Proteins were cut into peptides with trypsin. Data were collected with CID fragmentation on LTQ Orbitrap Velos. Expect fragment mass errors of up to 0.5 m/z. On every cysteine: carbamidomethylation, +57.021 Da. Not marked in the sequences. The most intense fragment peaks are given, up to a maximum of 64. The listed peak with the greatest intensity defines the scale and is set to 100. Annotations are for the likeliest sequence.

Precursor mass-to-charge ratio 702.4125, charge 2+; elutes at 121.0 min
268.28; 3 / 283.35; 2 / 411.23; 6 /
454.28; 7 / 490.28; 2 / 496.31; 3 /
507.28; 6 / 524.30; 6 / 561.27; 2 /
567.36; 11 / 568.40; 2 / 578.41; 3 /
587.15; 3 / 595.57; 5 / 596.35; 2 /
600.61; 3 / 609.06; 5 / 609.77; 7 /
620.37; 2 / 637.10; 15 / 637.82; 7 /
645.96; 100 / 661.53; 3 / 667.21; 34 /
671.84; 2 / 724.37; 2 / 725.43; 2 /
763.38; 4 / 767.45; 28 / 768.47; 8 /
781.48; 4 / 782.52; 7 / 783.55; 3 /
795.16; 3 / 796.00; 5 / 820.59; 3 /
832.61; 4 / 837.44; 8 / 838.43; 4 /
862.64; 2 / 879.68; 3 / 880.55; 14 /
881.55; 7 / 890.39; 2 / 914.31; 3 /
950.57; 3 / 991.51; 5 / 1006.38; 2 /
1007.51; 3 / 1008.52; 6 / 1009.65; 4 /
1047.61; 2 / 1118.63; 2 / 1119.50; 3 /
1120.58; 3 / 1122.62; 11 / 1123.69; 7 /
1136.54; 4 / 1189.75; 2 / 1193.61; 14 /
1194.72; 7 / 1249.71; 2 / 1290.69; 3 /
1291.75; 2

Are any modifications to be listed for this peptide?
Yes, list a heavy SILAC label on K12.

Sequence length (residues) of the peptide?
Peptide length = 12 residues.

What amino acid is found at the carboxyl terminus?
Lysine (K).

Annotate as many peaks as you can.
268.28  y_2+ +LK(+8)
454.28  y_3+ +W
567.36  y_4+ +L
767.45  y_6+ +AE
880.55  y_7+ +L
1008.52  y_8+ +Q
1122.62  y_9+ +N
1193.61  y_10+ +A
1290.69  y_11+ +P
645.96  y_11++
524.30  b_5+
837.44  b_8+ +LAE
950.57  b_9+ +L
1136.54  b_10+ +W
1249.71  b_11+ +L
991.51  y_8-NH3+
637.10  y_11-H2O++
507.28  b_5-NH3+
620.37  b_6-NH3+
1118.63  b_10-H2O+
1119.50  b_10-NH3+
496.31  a_5+
568.40  y_4+ isotope
768.47  y_6+ isotope
838.43  b_8+ isotope
881.55  y_7+ isotope
1009.65  y_8+ isotope
1123.69  y_9+ isotope
1194.72  y_10+ isotope
1291.75  y_11+ isotope

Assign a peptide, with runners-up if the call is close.
  IPANQLAELWLK(+8): 0.99

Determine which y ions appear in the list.
y2, y3, y4, y6, y7, y8, y9, y10 and y11.